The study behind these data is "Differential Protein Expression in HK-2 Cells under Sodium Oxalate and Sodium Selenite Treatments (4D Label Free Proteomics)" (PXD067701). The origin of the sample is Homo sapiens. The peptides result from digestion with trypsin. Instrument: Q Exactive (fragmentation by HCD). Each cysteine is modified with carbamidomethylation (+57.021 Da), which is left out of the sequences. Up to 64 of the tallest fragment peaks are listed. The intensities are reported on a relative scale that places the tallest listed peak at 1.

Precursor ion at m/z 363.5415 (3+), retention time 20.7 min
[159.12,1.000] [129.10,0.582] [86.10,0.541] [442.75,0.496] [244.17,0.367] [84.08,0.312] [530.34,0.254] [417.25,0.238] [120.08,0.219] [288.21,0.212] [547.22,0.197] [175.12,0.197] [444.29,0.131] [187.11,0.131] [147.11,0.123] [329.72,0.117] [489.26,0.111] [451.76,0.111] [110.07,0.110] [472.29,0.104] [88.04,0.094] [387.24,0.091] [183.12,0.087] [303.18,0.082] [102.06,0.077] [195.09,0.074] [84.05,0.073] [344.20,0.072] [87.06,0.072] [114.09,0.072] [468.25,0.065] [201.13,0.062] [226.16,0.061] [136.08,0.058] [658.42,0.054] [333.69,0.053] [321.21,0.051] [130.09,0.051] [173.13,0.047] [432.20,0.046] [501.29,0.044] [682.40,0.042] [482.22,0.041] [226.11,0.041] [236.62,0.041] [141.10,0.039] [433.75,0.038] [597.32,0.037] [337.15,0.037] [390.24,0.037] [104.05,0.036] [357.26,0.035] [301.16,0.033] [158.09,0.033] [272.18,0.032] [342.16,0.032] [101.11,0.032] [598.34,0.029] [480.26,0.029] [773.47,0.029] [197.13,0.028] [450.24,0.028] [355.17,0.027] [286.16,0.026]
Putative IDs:
#1 SVEDKLELR	99%
Modified residues: none; Elemental formula: C46H81N13O17; Theoretical neutral mass: 1087.5873 Da; Mass error: +14.1 ppm; Cleavages seen: 8 of 8; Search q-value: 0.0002; Observed mass: 1087.603 Da; Specificity: one end was not made by the enzyme; Residues whose order the peaks leave open: none
Marked peaks: y1 at 175.12, y2 at 288.21, y3 at 417.25, y4 at 530.34, y5++ at 329.72, y6++ at 387.24, y7++ at 451.76, y8++ at 501.29, b2 at 187.11, y1-NH3 at 158.09, y5-NH3++ at 321.21, y7-H2O++ at 442.75, a2 at 159.12, immonium E-H2O at 84.05, immonium K-NH3 at 84.08, immonium L/I at 86.10, immonium D at 88.04, immonium K at 101.11, immonium E at 102.06